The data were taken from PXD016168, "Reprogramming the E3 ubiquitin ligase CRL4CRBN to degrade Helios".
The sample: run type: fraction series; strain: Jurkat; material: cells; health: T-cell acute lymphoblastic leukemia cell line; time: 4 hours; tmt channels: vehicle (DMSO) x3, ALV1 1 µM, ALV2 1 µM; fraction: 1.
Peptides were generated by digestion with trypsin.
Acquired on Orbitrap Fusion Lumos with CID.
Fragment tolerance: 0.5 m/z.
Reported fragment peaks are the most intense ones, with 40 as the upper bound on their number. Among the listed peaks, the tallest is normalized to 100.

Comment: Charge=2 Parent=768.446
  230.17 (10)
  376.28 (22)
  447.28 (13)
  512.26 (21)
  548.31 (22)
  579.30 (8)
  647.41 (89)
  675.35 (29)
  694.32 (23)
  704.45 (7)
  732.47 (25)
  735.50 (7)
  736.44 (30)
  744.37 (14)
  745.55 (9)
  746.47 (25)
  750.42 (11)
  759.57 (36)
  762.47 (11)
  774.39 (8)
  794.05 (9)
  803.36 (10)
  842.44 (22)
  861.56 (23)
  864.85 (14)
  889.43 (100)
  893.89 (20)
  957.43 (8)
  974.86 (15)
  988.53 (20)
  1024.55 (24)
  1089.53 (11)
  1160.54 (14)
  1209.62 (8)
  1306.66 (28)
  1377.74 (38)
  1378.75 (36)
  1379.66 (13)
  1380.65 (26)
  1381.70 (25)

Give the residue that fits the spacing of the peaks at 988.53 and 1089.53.
Taking the difference yields 101.00, in agreement with threonine (T), residue mass 101.05.

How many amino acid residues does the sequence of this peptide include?
Length: 10 residues.

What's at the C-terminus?
Lysine, i.e. K.

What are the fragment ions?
[(376.28, "y1 +K[TMT6plex]"), (447.28, "y2 +A"), (548.31, "y3 +T"), (647.41, "y4 +V"), (762.47, "y5 +D"), (861.56, "y6 +V"), (1024.55, "y7 +Y"), (1209.62, "y9 +GQ"), (512.26, "b3 +[TMT6plex]-PGQ"), (675.35, "b4 +Y"), (774.39, "b5 +V"), (889.43, "b6 +D"), (988.53, "b7 +V"), (1089.53, "b8 +T"), (1160.54, "b9 +A"), (744.37, "y5-H2O"), (759.57, "prec-H2O²⁺"), (745.55, "y5-H2O isotope")]

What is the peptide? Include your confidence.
{"[TMT6plex]-PGQYVDVTAK[TMT6plex]": "almost certain, 99%"}